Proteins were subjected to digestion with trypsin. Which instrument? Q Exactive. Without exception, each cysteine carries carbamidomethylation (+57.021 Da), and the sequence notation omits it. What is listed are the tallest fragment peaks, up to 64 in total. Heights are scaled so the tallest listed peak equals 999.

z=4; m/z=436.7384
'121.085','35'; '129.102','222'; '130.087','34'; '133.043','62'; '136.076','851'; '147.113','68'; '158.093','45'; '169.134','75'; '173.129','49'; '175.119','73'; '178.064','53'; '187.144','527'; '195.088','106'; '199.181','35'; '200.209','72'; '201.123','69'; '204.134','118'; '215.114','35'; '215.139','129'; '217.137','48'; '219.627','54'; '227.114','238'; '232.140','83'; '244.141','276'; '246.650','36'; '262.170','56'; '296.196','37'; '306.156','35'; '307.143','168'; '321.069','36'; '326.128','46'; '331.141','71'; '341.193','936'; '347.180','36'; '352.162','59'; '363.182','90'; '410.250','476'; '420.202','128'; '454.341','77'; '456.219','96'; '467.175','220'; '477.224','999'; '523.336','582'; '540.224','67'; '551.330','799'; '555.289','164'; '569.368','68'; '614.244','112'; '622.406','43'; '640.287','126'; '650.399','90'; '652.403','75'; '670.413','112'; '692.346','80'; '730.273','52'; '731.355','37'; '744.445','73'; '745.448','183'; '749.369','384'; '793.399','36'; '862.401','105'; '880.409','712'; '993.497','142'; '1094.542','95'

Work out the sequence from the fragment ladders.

Since the precursor at m/z 436.7384 has charge 4+, its neutral mass is 1742.924 Da.

Stepping through the y ions from the C-terminus, beginning from water plus a proton (19.018):
y1 147.113: +128.095 = K
y2 204.134: +57.021 = G
y4 456.219: +252.085 = perhaps D + H (order unknown)
y5 555.289: +99.070 = V
y6 692.346: +137.057 = H
y7 749.369: +57.023 = G
y8 880.409: +131.040 = M
y9 993.497: +113.088 = L/I
y10 1094.542: +101.045 = T
From the final y ion to the whole peptide (MH+): 649.39 = an unassigned stretch

From the N-terminus, the b series, with one proton (1.007) as its origin:
b2 244.141: +243.134 = perhaps D + K, or R + S (order unknown)
b3 341.193: +97.052 = P
b5 551.330: +210.137 = perhaps L/I + P (order unknown)
b6 650.399: +99.069 = V

Sequence with mass gaps: {243.134}P{210.137}VTLMGHV{252.085}GK. Mass does not tell L from I, so L stands for either.

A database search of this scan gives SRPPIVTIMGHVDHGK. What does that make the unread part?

Gap 243.134 -> SR (243.133)
Gap 210.137 -> PI (210.137)
Gap 252.085 -> DH (252.086)
The whole peptide comes to 1742.925 Da, against 1742.924 measured.

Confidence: 99%
Ion assignments: b3 (341.193); b5 (551.330); y8 (880.409); a5 (523.336); y7 (749.369); b2 (244.141); b2-17 (227.114); y1-18 (129.102); y5 (555.289); y9 (993.497); y2 (204.134); y8-18 (862.401); y4 (456.219); y10 (1094.542); b6 (650.399); y6 (692.346); y1 (147.113); int. HVD (352.162); b4^2 (219.627); int. MGH (326.128); a6 (622.406); y7-18 (731.355); y1-17 (130.087)
Likely interfering peptide: KIIVDTYGGMGR (3+), giving y1 (175.119); y2 (232.140); y3 (363.182); y4 (420.202); b4 (454.341); y5 (477.224); b5 (569.368); y6 (640.287); b6 (670.413)